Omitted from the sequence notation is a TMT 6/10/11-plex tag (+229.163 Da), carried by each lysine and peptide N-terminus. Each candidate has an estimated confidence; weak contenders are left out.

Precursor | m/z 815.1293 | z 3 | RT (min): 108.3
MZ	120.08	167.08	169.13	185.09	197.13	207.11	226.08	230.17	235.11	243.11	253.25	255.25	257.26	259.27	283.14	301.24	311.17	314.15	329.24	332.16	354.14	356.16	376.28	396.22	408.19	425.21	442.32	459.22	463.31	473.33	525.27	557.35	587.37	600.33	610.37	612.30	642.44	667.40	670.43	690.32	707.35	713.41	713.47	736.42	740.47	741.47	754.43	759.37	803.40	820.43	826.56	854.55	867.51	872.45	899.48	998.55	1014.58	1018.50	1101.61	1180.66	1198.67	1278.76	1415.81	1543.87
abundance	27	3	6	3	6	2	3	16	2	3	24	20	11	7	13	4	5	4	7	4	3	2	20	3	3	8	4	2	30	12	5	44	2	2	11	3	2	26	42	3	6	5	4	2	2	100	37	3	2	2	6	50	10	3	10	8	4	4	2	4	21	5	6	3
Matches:
* NAQGLADVLTEMLSALNPK, 90%
Modified residues: only the fixed ones
Calculated mass: 2442.3558 Da
Mass error: +4.2 ppm
Explained intensity: 11%
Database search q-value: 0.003
Protein match: Uncharacterized protein (KIW84_052546, A0A9D4WMY0)
Taxon: Pisum sativum
Neutral mass: 2442.366 Da
Residues the ladder does not order: N1-G4, A6-D7, L9-L16
Fragment ions: 230.17 -> intact tag; 376.28 -> y1; 473.33 -> y2; 587.37 -> y3; 600.33 -> b4; 713.41 -> b5; 899.48 -> b7; 998.55 -> b8

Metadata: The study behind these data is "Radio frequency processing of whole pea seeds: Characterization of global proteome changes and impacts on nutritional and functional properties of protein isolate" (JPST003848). Taxonomy: Lathyrus oleraceus subsp. oleraceus. The sample: material: seed protein isolate. The proteins underwent trypsin digestion. The data come from Q Exactive.